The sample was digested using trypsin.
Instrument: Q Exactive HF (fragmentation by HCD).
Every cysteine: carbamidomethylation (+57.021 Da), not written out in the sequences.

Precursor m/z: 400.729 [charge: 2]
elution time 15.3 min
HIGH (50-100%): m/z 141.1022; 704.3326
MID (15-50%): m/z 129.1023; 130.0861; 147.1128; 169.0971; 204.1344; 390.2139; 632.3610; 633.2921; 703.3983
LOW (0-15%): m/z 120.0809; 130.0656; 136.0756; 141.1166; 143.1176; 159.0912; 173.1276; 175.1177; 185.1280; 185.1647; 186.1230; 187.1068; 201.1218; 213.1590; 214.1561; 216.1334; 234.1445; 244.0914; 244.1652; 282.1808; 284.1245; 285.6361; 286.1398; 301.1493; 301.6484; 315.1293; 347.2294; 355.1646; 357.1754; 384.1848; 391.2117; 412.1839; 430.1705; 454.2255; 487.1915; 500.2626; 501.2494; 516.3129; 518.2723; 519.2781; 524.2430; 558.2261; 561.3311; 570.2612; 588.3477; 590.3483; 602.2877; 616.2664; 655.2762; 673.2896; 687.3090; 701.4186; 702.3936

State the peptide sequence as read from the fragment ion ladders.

Precursor: m/z 400.729; charge: 2+; neutral mass: 799.443 Da.

y series, reading in from the C-terminus, initial value water plus a proton (19.018):
y1 147.1128: +128.0950 = K
y2 234.1445: +87.0317 = S
y3 347.2294: +113.0849 = L/I
y5 519.2781: +172.0487 = possibly D + G (order not shown)
y6 632.3610: +113.0829 = L/I
y7 703.3983: +71.0373 = A
From the last y ion up to MH+: 97.05 = P

b series from the N-terminal end, starting value H+ (1.007):
b2 169.0971: +168.0898 = possibly A + P (order not shown)
b3 282.1808: +113.0837 = L/I
b5 454.2255: +172.0447 = possibly D + G (order not shown)
Going from the last b ion to the whole peptide (MH+ minus water): 328.21 = an unassigned stretch

Reading, N- to C-terminus: PAL<gap 172.0447>LSK (unresolved stretches are given as masses). Mass does not tell L from I, so L stands for either.

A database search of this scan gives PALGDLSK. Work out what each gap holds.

172.0447 = GD (calculated 172.048)
Peptide mass: 799.444 Da (calculated).

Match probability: 0.99
Fragment assignments: 129.10 (y1-H2O), 130.09 (y1-NH3), 141.10 (a2), 147.11 (y1), 169.10 (b2), 216.13 (y2-H2O), 234.14 (y2), 282.18 (b3), 286.14 (int LGD), 347.23 (y3), 357.18 (int ALGD), 454.23 (b5), 519.28 (y5), 632.36 (y6), 703.40 (y7)